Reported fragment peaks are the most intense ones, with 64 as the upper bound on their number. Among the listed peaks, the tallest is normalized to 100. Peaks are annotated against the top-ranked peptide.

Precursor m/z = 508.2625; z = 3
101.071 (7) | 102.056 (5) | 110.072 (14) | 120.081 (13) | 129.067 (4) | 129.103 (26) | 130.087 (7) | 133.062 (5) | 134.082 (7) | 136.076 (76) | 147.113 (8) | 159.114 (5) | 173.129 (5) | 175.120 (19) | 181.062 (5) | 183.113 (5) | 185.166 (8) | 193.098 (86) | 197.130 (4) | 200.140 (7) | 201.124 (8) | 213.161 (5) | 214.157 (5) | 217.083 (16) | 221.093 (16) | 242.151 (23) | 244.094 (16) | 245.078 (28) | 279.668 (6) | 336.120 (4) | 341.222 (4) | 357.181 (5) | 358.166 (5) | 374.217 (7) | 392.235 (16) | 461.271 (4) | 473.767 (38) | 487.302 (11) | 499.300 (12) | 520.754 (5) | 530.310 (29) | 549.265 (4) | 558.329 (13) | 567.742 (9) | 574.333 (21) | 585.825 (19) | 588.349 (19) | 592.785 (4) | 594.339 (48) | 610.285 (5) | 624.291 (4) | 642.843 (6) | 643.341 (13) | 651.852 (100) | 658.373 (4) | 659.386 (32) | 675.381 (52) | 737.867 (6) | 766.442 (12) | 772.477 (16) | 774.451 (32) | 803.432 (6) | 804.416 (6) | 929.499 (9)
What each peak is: 651.852 (y11++), 193.098 (a2), 136.076 (immonium Y), 594.339 (y10++), 473.767 (y8++), 530.310 (y9++), 242.151 (int(QL)), 175.120 (y1), 585.825 (y10-NH3++), 244.094 (int(DQ)), 221.093 (b2), 392.235 (y7++), 643.341 (y11-NH3++), 499.300 (y4), 766.442 (y7-NH3), 929.499 (y8-NH3), 101.071 (immonium Q), 642.843 (y11-H2O++), 214.157 (int(QL-CO)), 357.181 (int(DQL)), 129.067 (int(GA)), 336.120 (b3)
Proposed sequence: GYDQLYGARPLNR
Confidence: very strong
Modifications: none
Elemental formula: C67H103N21O20
Calculated mass: 1521.7688 Da
Share of listed intensity explained: 55%
Backbone bonds with an ion: 7 of 12
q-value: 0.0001
Residues whose order the peaks leave open: G1-Y2, G7-R9, P10-N12
Another precursor seems to contribute: DELATLQAR [z=2] - 245.078 (b2), 374.217 (y3), 487.302 (y4), 588.349 (y5), 659.386 (y6)

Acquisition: Sample from Saccharomyces cerevisiae. The digesting enzyme was trypsin.